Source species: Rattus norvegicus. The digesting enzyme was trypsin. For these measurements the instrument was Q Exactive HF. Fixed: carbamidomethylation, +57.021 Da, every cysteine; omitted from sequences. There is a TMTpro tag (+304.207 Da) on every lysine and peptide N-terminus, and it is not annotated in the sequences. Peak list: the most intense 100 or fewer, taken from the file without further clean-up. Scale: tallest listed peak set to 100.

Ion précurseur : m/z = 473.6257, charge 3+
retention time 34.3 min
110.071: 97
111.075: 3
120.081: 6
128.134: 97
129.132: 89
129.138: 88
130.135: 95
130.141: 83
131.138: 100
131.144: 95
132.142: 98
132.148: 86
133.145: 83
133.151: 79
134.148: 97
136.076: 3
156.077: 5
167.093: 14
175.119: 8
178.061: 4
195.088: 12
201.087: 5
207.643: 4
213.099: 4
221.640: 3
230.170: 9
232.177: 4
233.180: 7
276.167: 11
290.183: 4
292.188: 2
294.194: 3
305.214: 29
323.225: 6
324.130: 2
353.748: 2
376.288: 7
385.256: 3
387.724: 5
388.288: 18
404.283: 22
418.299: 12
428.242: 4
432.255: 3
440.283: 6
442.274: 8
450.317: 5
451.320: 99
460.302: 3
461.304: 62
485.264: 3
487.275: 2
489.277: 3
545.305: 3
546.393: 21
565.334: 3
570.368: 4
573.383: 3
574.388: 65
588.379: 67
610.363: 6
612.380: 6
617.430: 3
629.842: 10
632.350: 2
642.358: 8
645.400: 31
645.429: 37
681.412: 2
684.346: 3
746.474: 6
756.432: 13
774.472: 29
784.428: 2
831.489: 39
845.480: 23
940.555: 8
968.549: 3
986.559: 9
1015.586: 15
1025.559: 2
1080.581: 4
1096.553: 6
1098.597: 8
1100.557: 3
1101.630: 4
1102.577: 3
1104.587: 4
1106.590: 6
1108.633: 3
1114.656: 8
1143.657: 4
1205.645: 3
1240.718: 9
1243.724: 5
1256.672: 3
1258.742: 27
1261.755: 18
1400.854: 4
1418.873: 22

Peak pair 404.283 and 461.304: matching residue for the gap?
The two peaks differ by 57.021; this matches glycine (G), residue mass 57.021.

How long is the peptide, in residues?
The peptide is 8 residues long.

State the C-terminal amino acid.
Lysine, i.e. K.

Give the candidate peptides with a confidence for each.
VGIAEGHK
How sure: very strong, 99%

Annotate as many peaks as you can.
{"451.320": "y(1)", "588.379": "y(2)", "645.400": "y(3)", "387.724": "y(4)++", "845.480": "y(5)", "1015.586": "y(7)", "404.283": "b(1)", "461.304": "b(2)", "574.388": "b(3)", "645.429": "b(4)", "774.472": "b(5)", "831.489": "b(6)", "968.549": "b(7)", "570.368": "y(2)-H2O", "756.432": "y(4)-H2O", "940.555": "y(6)-H2O", "376.288": "a(1)", "546.393": "a(3)", "617.430": "a(4)", "746.474": "a(5)", "167.093": "GH-CO internal", "195.088": "GH internal", "201.087": "AE internal", "324.130": "EGH internal", "110.071": "imm(H)", "305.214": "whole tag", "128.134": "reporter ion", "129.132": "reporter ion", "129.138": "reporter ion", "130.135": "reporter ion", "130.141": "reporter ion", "131.138": "reporter ion", "131.144": "reporter ion", "132.142": "reporter ion", "132.148": "reporter ion", "133.145": "reporter ion", "133.151": "reporter ion", "134.148": "reporter ion", "111.075": "imm(H) iso1"}

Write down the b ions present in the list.
b1, b2, b3, b4, b5, b6 and b7.

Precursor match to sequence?
Theoretical m/z 473.6252; mass error +1.0 ppm.

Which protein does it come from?
ATP-dependent 6-phosphofructokinase, platelet type (Pfkp, P47860), residues 435 to 442.

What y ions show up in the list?
y1, y2, y3, y4, y5 and y7.